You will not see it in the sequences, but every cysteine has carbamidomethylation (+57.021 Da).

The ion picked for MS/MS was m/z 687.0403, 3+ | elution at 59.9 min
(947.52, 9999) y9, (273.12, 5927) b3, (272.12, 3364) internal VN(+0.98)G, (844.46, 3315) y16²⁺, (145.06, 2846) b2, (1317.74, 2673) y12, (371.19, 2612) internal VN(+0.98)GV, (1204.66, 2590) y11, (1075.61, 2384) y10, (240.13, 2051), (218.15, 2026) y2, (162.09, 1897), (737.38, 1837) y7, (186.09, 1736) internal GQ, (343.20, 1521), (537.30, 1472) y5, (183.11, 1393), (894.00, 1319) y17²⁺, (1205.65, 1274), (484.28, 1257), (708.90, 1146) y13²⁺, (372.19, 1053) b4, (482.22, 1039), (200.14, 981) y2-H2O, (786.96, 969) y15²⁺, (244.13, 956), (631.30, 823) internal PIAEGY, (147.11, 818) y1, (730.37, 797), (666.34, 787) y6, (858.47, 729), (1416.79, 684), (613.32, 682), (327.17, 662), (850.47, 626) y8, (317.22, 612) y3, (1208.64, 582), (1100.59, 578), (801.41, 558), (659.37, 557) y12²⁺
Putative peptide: SGQVN(+0.98)GVVLEKPIAEGYVAK
Certainty: confident, 98%
Next best: nothing close
Molecular formula: C92H151N23O30
Calculated mass: 2058.0997 Da
Precursor error: -0.3 ppm
Cleavages seen: 16 of 19
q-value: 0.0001
Protein's organism: Streptococcus mutans
Measured neutral mass: 2058.099 Da
Order taken from the database: S1-G2, G6-V7, G16-Y17

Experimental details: Derived from Streptococcus mutans serotype C. Recorded for this sample: material: cytoplasmic membrane; medium: Terleckyj defined medium; genotype: sfp deletion. Proteins were proteolysed with trypsin. The peptides were measured on Q Exactive HF.